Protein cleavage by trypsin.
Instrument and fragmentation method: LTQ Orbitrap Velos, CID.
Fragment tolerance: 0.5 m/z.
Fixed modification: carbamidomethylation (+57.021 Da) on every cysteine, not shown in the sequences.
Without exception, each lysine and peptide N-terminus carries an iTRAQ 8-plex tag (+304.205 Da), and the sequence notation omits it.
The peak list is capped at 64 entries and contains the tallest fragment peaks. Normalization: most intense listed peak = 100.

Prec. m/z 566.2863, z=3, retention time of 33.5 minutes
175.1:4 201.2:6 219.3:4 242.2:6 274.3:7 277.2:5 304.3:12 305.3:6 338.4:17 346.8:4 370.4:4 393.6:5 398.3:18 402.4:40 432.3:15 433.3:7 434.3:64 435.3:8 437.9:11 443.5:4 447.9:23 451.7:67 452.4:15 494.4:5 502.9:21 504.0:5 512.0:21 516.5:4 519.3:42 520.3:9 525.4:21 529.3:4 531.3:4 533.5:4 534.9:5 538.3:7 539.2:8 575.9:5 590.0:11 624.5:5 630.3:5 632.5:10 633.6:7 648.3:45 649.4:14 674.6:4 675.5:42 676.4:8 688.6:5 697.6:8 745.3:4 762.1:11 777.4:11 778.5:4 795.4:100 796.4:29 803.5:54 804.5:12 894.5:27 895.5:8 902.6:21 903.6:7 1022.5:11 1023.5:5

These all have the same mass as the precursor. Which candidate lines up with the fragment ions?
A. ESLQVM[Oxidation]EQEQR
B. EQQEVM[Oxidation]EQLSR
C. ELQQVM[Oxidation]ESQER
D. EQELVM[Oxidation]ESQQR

Choice C, ELQQVM[Oxidation]ESQER.

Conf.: 99%
Annotated peaks:
y1	175.1
y2	304.3
b3(2+)	338.4
y6(2+)	398.3
b4(2+)	402.4
y3	432.3
b1	434.3
b1 isotope	435.3
y7(2+)	447.9
b5(2+)	451.7
y8-18(2+)	502.9
y8(2+)	512.0
y4	519.3
y4 isotope	520.3
b6(2+)	525.4
b2-18	529.3
y9(2+)	575.9
b7(2+)	590.0
y5-18	630.3
y10(2+)	632.5
y5	648.3
y5 isotope	649.4
b3	675.5
b3 isotope	676.4
b9(2+)	697.6
b10(2+)	762.1
y6-18	777.4
y6-18 isotope	778.5
y6	795.4
y6 isotope	796.4
b4	803.5
b4 isotope	804.5
y7	894.5
y7 isotope	895.5
b5	902.6
b5 isotope	903.6
y8	1022.5
y8 isotope	1023.5